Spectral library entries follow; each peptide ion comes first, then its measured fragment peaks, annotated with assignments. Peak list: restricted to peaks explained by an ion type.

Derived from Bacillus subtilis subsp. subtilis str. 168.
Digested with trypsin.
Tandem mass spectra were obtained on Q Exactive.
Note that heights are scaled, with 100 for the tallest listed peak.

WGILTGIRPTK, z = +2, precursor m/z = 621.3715
129.1023/37 "y1-H2O"
130.0866/18 "y1-NH3"
143.1181/8 "int. GI-CO"
147.1129/35 "y1"
159.0918/62 "Imm-W"
171.1122/8 "int. GI"
197.1284/5 "int. LT-H2O"
215.1388/11 "int. LT"
244.1081/100 "b2"
345.2121/7 "y3"
357.1907/36 "b3"
428.2614/5 "int. TGIR"
499.8232/4 "y9++"
501.3159/6 "y4"
612.8580/7 "prec-NH3++"
671.4213/44 "y6"
772.4697/82 "y7"
867.5339/3 "y8-H2O"
885.5523/82 "y8"
897.5316/5 "b8"
998.6342/9 "y9"
1055.6556/25 "y10"
How sure: confident

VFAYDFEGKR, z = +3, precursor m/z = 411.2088
102.0553/7 "Imm-E"
120.0810/100 "Imm-F"
136.0758/49 "Imm-Y"
158.0921/3 "y1-NH3"
175.1190/25 "y1"
191.1184/12 "int. FA-CO"
207.1129/32 "int. AY-CO"
219.1131/6 "int. FA"
219.1487/19 "a2"
235.1077/5 "int. AY"
247.1447/6 "b2"
279.0973/5 "int. YD"
350.1327/2 "int. AYD"
360.2341/12 "y3"
457.7230/2 "y7++"
489.2747/13 "y4"
636.3467/17 "y5"
751.3737/25 "y6"
914.4280/12 "y7"
985.4691/3 "y8"
How sure: confident

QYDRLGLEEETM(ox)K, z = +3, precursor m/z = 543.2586
102.0554/42 "Imm-E"
112.0872/5 "Imm-R-NH3"
129.1026/71 "y1-H2O"
130.0868/35 "y1-NH3"
136.0759/17 "Imm-Y"
147.1129/43 "y1"
230.1498/17 "y2-CH4SO"
294.1501/16 "y2"
331.1963/10 "y3-CH4SO"
395.1964/14 "y3"
460.2432/8 "y4-CH4SO"
524.2400/5 "y4"
546.2306/30 "b4-NH3"
589.2875/8 "y5-CH4SO"
653.2814/16 "y5"
659.3140/7 "b5-NH3"
716.3348/100 "b6-NH3"
764.3099/8 "y6-H2O"
782.3252/6 "y6"
829.4199/29 "b7-NH3"
How sure: confident

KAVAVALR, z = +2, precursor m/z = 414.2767
101.1081/6 "a1"
143.1186/3 "int. AV-CO"
158.0936/6 "y1-NH3"
171.1132/11 "int. AV"
175.1199/29 "y1"
182.1295/10 "b2-H2O"
183.1132/21 "b2-NH3"
200.1395/13 "b2"
242.1507/6 "int. AVA"
271.1777/6 "y2-NH3"
271.2119/2 "a3"
281.1979/8 "b3-H2O"
282.1821/4 "b3-NH3"
299.2087/6 "b3"
341.2196/3 "int. AVAV"
342.2135/4 "y3-NH3"
359.2388/6 "y3"
370.2460/3 "b4"
405.7686/2 "prec-NH3++"
458.3097/19 "y4"
529.3464/56 "y5"
628.4155/76 "y6"
699.4536/100 "y7"
How sure: confident